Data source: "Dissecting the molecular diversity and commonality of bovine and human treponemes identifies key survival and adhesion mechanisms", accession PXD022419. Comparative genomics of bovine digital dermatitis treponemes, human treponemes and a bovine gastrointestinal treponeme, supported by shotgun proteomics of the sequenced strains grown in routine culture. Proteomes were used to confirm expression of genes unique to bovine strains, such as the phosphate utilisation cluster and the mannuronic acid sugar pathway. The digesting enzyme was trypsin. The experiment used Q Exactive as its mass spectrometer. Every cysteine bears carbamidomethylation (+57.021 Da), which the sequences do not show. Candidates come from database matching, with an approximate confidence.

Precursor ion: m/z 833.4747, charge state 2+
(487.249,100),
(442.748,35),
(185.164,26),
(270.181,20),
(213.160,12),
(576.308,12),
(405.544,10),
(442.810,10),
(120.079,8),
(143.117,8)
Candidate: IVGIGDVVAELLPQDK - tentative, 60%
Precursor neutral mass: 1664.935 Da
Ion assignments: 487.249 y4+, 185.164 a2+, 270.181 b3+, 213.160 b2+